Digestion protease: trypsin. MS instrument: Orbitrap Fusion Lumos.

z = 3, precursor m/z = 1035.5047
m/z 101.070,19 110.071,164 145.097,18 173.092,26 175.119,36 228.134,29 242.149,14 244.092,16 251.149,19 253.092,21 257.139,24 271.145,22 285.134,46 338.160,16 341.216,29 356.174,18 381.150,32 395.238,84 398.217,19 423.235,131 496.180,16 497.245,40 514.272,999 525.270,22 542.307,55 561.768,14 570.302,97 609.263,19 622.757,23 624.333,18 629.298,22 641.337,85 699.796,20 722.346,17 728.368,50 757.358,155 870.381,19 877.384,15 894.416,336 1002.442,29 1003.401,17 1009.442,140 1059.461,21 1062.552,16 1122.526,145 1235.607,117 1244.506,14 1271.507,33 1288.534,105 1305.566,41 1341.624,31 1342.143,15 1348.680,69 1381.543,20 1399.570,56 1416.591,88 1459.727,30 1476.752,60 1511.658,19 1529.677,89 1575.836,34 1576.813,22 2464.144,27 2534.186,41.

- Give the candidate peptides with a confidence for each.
  TALHFASC[Carbamidomethyl]NGNDQIVQLLLDHGADPNQR
Match confidence: 99%
Alternative assignments: -

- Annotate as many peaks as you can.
  175.119 → y1 +R
514.272 → y4 +PNQ
629.298 → y5 +D
757.358 → y7 +GA
894.416 → y8 +H
1009.442 → y9 +D
1122.526 → y10 +L
561.768 → y10(2+)
1235.607 → y11 +L
1348.680 → y12 +L
1476.752 → y13 +Q
1575.836 → y14 +V
2464.144 → y22
1341.624 → y24(2+) +FA
173.092 → b2 +TA
423.235 → b4 +LH
570.302 → b5 +F
641.337 → b6 +A
728.368 → b7 +S
1002.442 → b9 +C[Carbamidomethyl]N
1059.461 → b10 +G
1288.534 → b12 +ND
1416.591 → b13 +Q
1529.677 → b14 +I
497.245 → y4-17
877.384 → y8-17
1459.727 → y13-17
870.381 → b8-18
1271.507 → b12-17
1399.570 → b13-17
699.796 → b13-18(2+)
1511.658 → b14-18
145.097 → a2
395.238 → a4
542.307 → a5
228.134 → internal VQ
242.149 → internal QI
244.092 → internal DQ
251.149 → internal LH
253.092 → internal DH
257.139 → internal HF-28
285.134 → internal HF
341.216 → internal QIV
356.174 → internal HFA
381.150 → internal DHGA
398.217 → internal LHF
101.070 → imm. Q
110.071 → imm. H